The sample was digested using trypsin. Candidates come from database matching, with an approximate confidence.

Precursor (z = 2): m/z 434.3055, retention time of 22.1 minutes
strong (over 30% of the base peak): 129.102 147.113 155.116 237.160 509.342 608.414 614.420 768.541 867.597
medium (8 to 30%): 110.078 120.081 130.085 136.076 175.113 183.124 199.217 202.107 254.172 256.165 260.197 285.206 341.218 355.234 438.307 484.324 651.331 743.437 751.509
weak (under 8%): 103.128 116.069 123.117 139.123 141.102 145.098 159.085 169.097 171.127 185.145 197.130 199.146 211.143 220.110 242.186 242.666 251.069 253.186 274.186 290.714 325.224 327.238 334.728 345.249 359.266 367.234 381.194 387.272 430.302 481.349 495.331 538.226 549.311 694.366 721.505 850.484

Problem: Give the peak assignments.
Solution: 147.113 is y(1) +K; 260.197 is y(2) +L; 359.266 is y(3) +V; 430.302 is y(4) +A; 211.143 is b(2) +IP; 438.307 is b(4) +KV; 509.342 is b(5) +A; 608.414 is b(6) +V; 129.102 is y(1)-H2O; 130.085 is y(1)-NH3; 242.186 is y(2)-H2O; 481.349 is a(5); 867.597 is parent; 325.224 is internal PKV; 495.331 is internal PKVAV

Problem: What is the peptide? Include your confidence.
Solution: {"IPKVAVLK": "good, 85%", "VKPLGLLK": "speculative, 10%"}
The evidence is split between these peptides.

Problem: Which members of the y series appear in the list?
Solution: y1, y2, y3 and y4.